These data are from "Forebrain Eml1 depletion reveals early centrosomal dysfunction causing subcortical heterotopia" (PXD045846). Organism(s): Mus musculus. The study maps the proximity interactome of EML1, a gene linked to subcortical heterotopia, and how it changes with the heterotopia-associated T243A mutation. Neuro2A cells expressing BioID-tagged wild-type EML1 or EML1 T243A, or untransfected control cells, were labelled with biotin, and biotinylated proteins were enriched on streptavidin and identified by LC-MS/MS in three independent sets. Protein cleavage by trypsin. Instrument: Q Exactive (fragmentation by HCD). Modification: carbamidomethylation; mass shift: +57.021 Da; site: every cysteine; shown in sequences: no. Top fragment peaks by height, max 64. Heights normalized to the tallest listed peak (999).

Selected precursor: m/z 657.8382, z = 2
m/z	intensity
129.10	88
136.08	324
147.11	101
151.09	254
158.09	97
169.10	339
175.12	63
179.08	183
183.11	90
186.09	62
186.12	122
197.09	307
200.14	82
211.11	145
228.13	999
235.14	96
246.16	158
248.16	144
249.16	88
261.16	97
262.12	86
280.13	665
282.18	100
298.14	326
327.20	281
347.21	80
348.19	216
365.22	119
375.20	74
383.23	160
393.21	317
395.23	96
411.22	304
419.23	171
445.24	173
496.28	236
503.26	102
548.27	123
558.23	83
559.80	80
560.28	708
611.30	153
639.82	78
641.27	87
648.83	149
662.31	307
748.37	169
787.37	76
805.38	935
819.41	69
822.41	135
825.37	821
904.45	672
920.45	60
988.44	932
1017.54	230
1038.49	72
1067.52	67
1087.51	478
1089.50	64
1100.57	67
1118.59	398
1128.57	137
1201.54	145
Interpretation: CLFVDLGVYTK
Certainty: 75%
Measured neutral mass: 1313.662 Da
Peak identities: y1 +K (147.11); y2 +T (248.16); y3 +Y (411.22); b6 (748.37); b7 +G (805.38); b8 +V (904.45); b9 +Y (1067.52); y1-H2O (129.10); y3-H2O (393.21); b7-H2O (787.37); prec-H2O^2+ (648.83); immonium Y (136.08)